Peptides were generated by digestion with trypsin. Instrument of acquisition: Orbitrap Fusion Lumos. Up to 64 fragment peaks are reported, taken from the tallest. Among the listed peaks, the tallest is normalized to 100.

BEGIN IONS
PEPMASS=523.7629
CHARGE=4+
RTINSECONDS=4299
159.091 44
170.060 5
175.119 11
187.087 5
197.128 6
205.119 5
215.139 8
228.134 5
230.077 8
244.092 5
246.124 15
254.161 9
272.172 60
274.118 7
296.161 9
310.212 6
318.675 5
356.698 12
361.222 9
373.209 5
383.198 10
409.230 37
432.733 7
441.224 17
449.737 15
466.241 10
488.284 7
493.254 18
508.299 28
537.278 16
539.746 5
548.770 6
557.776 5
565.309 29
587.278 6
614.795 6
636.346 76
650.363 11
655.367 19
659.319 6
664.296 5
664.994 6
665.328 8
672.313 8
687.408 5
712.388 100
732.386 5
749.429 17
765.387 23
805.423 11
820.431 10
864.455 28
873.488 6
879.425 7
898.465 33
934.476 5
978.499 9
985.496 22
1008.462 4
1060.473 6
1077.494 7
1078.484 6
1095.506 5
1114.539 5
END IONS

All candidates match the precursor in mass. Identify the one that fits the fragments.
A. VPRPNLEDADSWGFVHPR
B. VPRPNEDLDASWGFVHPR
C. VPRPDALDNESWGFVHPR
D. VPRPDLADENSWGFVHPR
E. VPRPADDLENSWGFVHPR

Option: C; peptide: VPRPDALDNESWGFVHPR. For the b and y ions, the match counts are 14 for A, 14 for B, 25 for C, 20 for D and 19 for E.

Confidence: 99%
Ion assignments: {"y_6": 712.388, "b_6": 636.346, "y_2": 272.172, "imm. W": 159.091, "y_3": 409.230, "y_7": 898.465, "b_5": 565.309, "y_4": 508.299, "b_8": 864.455, "y_8": 985.496, "y_5": 655.367, "y_8^2": 493.254, "y_7-NH3^2": 441.224, "b_7": 749.429, "internal PRPDA": 537.278, "y_7^2": 449.737, "internal SW-CO": 246.124, "y_6^2": 356.698, "y_1": 175.119, "internal PRPDAL": 650.363, "internal PRPD": 466.241, "y_2-H2O": 254.161, "b_9": 978.499, "y_17^3 isotope": 665.328, "y_11^2": 672.313, "internal DN": 230.077, "internal SW": 274.118, "b_8^2": 432.733, "b_2": 197.128, "y_9-H2O^2": 548.770, "y_17^3": 664.994, "y_10^2": 614.795, "y_3^2": 205.119, "y_9^2": 557.776, "internal NE": 244.092, "b_6^2": 318.675, "y_9": 1114.539}